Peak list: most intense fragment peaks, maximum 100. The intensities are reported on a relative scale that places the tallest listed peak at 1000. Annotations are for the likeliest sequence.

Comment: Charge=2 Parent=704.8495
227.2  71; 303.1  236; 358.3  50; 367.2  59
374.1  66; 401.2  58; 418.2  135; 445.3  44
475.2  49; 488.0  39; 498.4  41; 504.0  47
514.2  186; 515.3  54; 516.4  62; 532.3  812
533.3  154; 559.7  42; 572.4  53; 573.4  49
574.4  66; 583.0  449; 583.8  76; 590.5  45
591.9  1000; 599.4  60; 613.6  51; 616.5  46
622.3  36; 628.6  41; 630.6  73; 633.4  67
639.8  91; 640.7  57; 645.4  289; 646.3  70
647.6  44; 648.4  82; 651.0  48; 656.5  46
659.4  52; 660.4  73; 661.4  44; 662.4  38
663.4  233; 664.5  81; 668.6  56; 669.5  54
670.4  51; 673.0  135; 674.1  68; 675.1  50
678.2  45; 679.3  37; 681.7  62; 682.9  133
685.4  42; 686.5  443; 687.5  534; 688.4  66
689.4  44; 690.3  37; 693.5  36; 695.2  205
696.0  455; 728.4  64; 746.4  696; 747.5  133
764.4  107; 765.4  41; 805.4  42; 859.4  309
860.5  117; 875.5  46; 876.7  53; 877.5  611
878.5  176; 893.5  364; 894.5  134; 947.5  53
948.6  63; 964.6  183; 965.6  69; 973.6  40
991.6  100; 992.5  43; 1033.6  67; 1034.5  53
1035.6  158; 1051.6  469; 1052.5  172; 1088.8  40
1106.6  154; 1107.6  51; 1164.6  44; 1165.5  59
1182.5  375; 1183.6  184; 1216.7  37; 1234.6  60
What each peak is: 227.2 b2, 303.1 y2, 358.3 b3, 401.2 y3-NH3, 418.2 y3, 445.3 b4, 498.4 b5-H2O, 514.2 y4-H2O, 516.4 b5, 532.3 y4, 533.3 y4 M+1, 583.0 y10-H2O++, 591.9 y10++, 645.4 y5, 646.3 y5 M+1, 648.4 y11++, 663.4 b6, 664.5 b6 M+1, 696.0 prec-H2O++, 728.4 y6-H2O, 746.4 y6, 747.5 y6 M+1, 764.4 b7, 765.4 b7 M+1, 859.4 b8-H2O, 860.5 b8-H2O M+1, 877.5 b8, 878.5 b8 M+1, 893.5 y7, 894.5 y7 M+1, 947.5 y8-NH3, 964.6 y8, 965.6 y8 M+1, 973.6 b9-H2O, 991.6 b9, 992.5 b9 M+1, 1033.6 y9-H2O, 1051.6 y9, 1052.5 y9 M+1, 1106.6 b10, 1107.6 b10 M+1, 1165.5 y10-NH3, 1182.5 y10, 1183.6 y10 M+1, 1234.6 b11
Peptide candidates:
1. IIMSAM(ox)TINDQR - confident, 99%
Modified residues: oxidation on M6
Formula: C57H101N17O20S2
Theoretical neutral mass: 1407.6850 Da
Matched intensity: 69%
Cleavages seen: 11 of 11
Protein match: Basic amino acid ABC transporter substrate-binding protein (JK351_13415, A0A8T5C4B6)
Species: Haloferax volcanii
Measured neutral mass: 1407.684 Da

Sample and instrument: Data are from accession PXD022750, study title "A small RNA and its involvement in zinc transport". Source species: Haloferax volcanii. The sample: strain: H66; genotype: wild type; material: cells; extract: cytosolic fraction; medium: Hv-Ca medium with uracil; time: exponential phase (OD650 0.6-0.74). Digested with trypsin. Setup: LTQ Orbitrap Velos, CID. MS2 resolution: low (0.5 m/z tolerance).